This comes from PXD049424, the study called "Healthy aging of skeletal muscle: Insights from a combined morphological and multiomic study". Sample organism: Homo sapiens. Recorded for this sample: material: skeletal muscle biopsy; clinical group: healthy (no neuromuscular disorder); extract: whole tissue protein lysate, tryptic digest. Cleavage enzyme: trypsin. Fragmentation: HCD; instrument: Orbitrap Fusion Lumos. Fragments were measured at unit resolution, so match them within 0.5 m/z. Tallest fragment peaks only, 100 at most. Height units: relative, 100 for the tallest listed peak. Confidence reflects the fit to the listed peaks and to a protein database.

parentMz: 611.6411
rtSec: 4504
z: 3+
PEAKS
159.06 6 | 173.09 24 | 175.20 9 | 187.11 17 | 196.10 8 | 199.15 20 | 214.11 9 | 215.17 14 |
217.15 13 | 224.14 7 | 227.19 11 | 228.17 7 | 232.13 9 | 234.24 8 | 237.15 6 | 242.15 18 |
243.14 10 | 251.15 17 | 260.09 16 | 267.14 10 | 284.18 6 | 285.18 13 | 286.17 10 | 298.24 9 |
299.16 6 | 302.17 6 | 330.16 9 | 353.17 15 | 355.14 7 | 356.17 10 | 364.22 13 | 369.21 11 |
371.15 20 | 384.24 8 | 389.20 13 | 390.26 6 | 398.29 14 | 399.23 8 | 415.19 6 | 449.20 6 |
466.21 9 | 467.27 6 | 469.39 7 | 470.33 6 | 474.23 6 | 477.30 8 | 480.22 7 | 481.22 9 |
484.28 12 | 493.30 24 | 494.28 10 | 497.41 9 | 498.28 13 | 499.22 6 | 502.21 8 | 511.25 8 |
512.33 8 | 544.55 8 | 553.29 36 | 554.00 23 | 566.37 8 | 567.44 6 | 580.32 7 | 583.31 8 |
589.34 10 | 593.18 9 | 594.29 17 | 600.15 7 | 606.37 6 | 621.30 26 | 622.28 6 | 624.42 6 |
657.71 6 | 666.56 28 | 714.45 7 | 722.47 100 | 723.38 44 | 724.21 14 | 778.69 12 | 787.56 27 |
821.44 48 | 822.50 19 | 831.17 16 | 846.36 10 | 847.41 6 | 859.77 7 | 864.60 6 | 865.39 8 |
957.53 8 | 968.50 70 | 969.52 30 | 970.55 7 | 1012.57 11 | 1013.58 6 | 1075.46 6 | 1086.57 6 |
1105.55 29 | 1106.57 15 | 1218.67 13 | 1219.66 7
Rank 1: DGSELILHFVTQCNTR (prob. 0.99)
Precursor error: +7.0 ppm
Explained intensity: 50%
Backbone bonds with an ion: 11 of 15
Protein's organism: Homo sapiens
Observed mass: 1831.901 Da
Order taken from the database: D1-G2, V10-T11, C13-T15
Interpreted peaks:
| m/z | ion |
|---|---|
| 173.09 | b2 |
| 175.20 | y1 |
| 232.13 | a3 |
| 242.15 | b3-H2O |
| 260.09 | b3 |
| 371.15 | b4-H2O |
| 389.20 | b4 |
| 474.23 | a5 |
| 484.28 | b5-H2O |
| 493.30 | y4 |
| 494.28 | y4 isotope |
| 502.21 | b5 |
| 553.29 | y9 2+ |
| 621.30 | y5 |
| 622.28 | y5 isotope |
| 666.56 | y11 2+ |
| 722.47 | b13 2+ or y6 |
| 787.56 | y13 2+ |
| 821.44 | y7 |
| 822.50 | y7 isotope |
| 831.17 | y14 2+ |
| 865.39 | b8 |
| 968.50 | y8 |
| 969.52 | y8 isotope |
| 1012.57 | b9 |
| 1013.58 | b9 isotope |
| 1105.55 | y9 |
| 1106.57 | y9 isotope |
| 1218.67 | y10 |
| 1219.66 | y10 isotope |